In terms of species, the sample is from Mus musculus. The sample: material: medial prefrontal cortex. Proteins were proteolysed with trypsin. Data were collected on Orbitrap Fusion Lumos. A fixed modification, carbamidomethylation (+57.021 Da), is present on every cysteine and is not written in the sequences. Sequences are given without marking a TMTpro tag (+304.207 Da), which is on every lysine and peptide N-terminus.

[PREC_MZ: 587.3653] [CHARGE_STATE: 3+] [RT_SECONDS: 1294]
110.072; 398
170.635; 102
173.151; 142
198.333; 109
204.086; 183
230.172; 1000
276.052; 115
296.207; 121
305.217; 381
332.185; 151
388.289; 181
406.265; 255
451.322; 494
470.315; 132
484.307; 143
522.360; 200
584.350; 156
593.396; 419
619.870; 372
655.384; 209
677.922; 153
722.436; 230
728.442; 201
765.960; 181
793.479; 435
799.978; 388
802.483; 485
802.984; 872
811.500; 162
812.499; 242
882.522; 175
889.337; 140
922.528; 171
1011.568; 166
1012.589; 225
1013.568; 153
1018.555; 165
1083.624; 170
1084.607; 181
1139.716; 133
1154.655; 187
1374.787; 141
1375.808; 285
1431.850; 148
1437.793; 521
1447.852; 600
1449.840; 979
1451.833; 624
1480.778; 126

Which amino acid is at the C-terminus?
K (lysine).

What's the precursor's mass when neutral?
Evaluating 3 × (m/z − 1.00728) gives 1759.074 Da.

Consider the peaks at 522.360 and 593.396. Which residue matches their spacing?
For a gap of 71.036, the match is alanine (A), with residue mass 71.037.

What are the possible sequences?
TKEAEAAK, probability 99%

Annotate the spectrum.
305.217 intact tag; 406.265 b1; 451.322 y1; 484.307 b3++; 522.360 y2; 584.350 b5++; 593.396 y3; 619.870 b6++; 655.384 b7++; 677.922 y7++; 722.436 y4; 793.479 y5; 922.528 y6

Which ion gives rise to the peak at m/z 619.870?
The peak at m/z 619.870 is the ion b6++, which here means the first 6 residues (TKEAEA), charge 2+.

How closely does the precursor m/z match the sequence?
m/z calculated: 587.3627. Resulting error: +4.5 ppm.